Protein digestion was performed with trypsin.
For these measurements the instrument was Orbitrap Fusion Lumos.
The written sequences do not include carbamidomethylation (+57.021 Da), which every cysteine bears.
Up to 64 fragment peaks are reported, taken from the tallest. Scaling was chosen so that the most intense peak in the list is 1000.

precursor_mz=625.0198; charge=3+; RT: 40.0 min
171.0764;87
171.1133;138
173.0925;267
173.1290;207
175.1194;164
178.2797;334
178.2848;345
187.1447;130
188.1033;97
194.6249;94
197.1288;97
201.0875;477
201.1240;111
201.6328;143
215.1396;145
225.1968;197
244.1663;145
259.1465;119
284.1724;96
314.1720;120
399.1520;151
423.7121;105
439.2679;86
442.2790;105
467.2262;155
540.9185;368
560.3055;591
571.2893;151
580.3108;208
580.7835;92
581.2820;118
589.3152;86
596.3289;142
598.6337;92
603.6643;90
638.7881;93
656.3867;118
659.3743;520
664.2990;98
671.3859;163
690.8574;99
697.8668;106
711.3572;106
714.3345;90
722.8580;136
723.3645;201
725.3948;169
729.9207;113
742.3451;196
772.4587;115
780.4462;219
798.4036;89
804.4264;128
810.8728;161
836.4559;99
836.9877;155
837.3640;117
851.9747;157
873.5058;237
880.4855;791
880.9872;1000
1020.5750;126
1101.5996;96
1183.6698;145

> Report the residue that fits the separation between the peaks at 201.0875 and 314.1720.
For a gap of 113.0845, the match is leucine or isoleucine (L/I), with residue mass 113.0841.

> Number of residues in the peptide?
18 residues.

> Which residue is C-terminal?
K = lysine.

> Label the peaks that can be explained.
560.3055 [y5]; 659.3743 [y6]; 772.4587 [y7]; 873.5058 [y8]; 1183.6698 [y12]; 656.3867 [y13++]; 729.9207 [y14++]; 780.4462 [y15++]; 836.9877 [y16++]; 201.0875 [b2]; 314.1720 [b3]; 804.4264 [b8]; 1101.5996 [b11]; 173.0925 [a2]

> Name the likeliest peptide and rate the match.
AEITFKGGPVTLVGQEVK - 0.99

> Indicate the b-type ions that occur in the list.
b2, b3, b8 and b11.

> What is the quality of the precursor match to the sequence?
m/z (calc) = 625.0192; error = +1.0 ppm.

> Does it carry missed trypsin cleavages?
Total missed: 1 (after K6).